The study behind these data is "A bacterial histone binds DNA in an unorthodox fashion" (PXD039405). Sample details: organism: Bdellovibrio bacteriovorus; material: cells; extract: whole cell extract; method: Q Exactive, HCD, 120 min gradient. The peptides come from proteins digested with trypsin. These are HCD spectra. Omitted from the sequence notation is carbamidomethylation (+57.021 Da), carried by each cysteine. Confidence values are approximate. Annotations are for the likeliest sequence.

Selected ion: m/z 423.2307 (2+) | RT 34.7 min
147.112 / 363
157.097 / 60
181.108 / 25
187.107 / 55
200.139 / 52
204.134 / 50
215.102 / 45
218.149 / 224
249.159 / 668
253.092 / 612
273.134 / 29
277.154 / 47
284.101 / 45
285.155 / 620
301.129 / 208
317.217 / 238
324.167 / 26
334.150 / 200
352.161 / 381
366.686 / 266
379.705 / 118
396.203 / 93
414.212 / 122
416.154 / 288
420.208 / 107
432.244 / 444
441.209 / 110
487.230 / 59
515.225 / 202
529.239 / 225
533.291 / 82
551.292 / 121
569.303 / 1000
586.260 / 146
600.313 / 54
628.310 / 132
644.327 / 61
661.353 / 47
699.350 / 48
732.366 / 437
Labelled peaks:
- y1+, 147.112
- internal DV-CO, 187.107
- y2-H2O+, 200.139
- internal DV, 215.102
- y2+, 218.149
- a2+, 249.159
- internal HD, 253.092
- internal YH-CO, 273.134
- b2+, 277.154
- y5++, 285.155
- internal YH, 301.129
- y3+, 317.217
- internal HDV, 352.161
- y6++, 366.686
- b3-H2O+, 396.203
- b3+, 414.212
- internal YHD, 416.154
- y4+, 432.244
- internal YHDV, 515.225
- b4+, 529.239
- y5-H2O+, 551.292
- y5+, 569.303
- a5+, 600.313
- b5+, 628.310
- b6+, 699.350
- y6+, 732.366
Sequence: LYHDVAK, 99%
Mods: none; Chemical formula: C39H60N10O11; Monoisotopic mass: 844.4443 Da; Precursor error: +3.0 ppm; Share of listed intensity explained: 86%; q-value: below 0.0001; Taxon: Bdellovibrio bacteriovorus; Order not fixed by the main ion series: none